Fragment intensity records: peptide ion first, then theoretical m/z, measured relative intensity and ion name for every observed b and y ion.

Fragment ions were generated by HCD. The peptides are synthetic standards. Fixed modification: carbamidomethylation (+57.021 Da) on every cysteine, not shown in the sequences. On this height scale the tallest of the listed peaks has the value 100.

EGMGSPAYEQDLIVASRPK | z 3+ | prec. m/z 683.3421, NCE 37
147.11 7 y1
187.07 23 b2
244.17 12 y2
279.67 2 y5(2+)
318.11 2 b3
329.21 2 y6(2+)
400.27 4 y3
487.30 26 y4
558.34 66 y5
563.83 1 y10(2+)
628.35 3 y11(2+)
630.26 2 b7
657.40 100 y6
709.89 7 y12(2+)
745.40 4 y13(2+)
770.49 49 y7
793.32 2 b8
793.93 26 y14(2+)
865.96 2 y16(2+)
883.57 27 y8
931.48 2 y17(2+)
998.60 29 y9
1126.66 22 y10
1165.45 2 b11
1255.70 19 y11
1418.76 12 y12
1489.80 5 y13

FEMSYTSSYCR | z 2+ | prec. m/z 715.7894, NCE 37
175.12 16 y1
277.12 100 b2
335.15 9 y2
408.16 4 b3
498.21 9 y3
585.24 20 y4
672.28 51 y5
773.32 77 y6
936.39 53 y7
1023.42 88 y8
1154.46 64 y9
1283.50 6 y10

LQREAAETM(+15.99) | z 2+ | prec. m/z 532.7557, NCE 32
166.05 100 y1
242.15 4 b2
267.10 57 y2
396.14 2 y3
398.25 6 b3
450.23 4 b8(2+)
527.29 6 b4
598.33 17 b5
669.37 39 b6
798.41 94 b7
823.36 8 y7
899.46 34 b8
951.42 4 y8

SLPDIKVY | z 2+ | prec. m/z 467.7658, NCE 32
182.08 23 y1
201.12 18 b2
281.15 5 y2
298.18 3 b3
367.71 100 y6(2+)
409.24 18 y3
522.33 13 y4
637.36 21 y5
734.41 20 y6

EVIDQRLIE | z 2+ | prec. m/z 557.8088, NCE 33
148.06 25 y1
229.12 46 b2
261.14 11 y2
658.39 82 y5
741.39 13 b6
773.42 96 y6
854.47 13 b7
886.50 100 y7

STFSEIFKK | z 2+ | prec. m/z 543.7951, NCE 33
147.11 17 y1
189.09 41 b2
275.21 28 y2
336.16 3 b3
376.22 4 y6(2+)
422.28 32 y3
423.19 2 b4
449.76 31 y7(2+)
500.28 12 y8(2+)
535.36 21 y4
552.23 2 b5
664.40 26 y5
751.43 100 y6
898.50 96 y7
999.55 4 y8

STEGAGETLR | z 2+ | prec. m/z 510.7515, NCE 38
175.12 22 y1
189.09 21 b2
288.20 7 y2
375.15 2 b4
389.25 27 y3
518.29 10 y4
575.31 57 y5
646.35 23 y6
703.37 100 y7
832.42 60 y8

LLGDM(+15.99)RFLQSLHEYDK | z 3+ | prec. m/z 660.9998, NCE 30
147.11 10 y1
227.18 18 b2
262.14 4 y2
284.20 1 b3
346.16 3 y5(2+)
399.22 1 b4
425.20 9 y3
446.21 2 y7(2+)
554.25 8 y4
691.30 13 y5
718.37 2 y11(2+)
778.90 4 b13(2+)
791.89 18 y12(2+)
804.39 5 y6
849.40 7 y13(2+)
860.43 2 b14(2+)
877.91 100 y14(2+)
891.42 8 y7
917.94 4 b15(2+)
934.45 29 y15(2+)
1019.48 2 y8

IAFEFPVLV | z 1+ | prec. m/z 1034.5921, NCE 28
185.13 7 b2
231.17 24 y2
332.20 19 b3
427.29 100 y4
461.24 35 b4
574.36 28 y5
608.31 25 b5
705.36 15 b6
804.43 24 b7
917.51 15 b8